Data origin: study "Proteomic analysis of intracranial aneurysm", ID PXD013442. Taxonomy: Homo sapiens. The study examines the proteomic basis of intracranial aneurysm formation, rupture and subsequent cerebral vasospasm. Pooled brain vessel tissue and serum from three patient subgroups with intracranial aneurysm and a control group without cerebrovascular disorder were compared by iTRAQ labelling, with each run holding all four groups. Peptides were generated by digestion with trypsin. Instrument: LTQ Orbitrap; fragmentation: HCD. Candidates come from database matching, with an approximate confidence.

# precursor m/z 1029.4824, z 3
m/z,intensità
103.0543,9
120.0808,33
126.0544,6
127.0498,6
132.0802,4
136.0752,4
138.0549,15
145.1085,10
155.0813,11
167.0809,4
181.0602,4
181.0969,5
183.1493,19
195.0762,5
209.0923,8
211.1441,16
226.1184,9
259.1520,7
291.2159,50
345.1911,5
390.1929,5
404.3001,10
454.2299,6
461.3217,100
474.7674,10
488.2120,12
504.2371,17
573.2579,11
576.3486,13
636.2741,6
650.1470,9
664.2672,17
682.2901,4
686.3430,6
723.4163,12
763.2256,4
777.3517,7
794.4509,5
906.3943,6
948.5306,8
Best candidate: (itraq4)-NMNC(cam)IEMGGNPLENSGFEPGAFDGLK(itraq4) (firm)
PTMs: an iTRAQ 4-plex tag on the N-terminus, carbamidomethylation on C4 and an iTRAQ 4-plex tag on K26 | Calculated mass: 3085.4187 Da | Matched intensity: 78% | Bond coverage: 13 of 25 | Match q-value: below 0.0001 | Organism: Homo sapiens | Precursor neutral mass: 3085.425 Da
Labelled peaks: 291.2159: y1, 404.3001: y2, 461.3217: y3, 576.3486: y4, 723.4163: y5, 794.4509: y6, 948.5306: y8, 474.7674: y8(2+), 259.1520: b1, 390.1929: b2, 504.2371: b3, 664.2672: b4, 777.3517: b5, 906.3943: b6, 636.2741: a4, 155.0813: internal PG, 183.1493: internal PL-CO, 211.1441: internal PL, 226.1184: internal PGA, 454.2299: internal NPLE, 488.2120: internal PGAFD, 120.0808: Imm-F, 145.1085: cleaved tag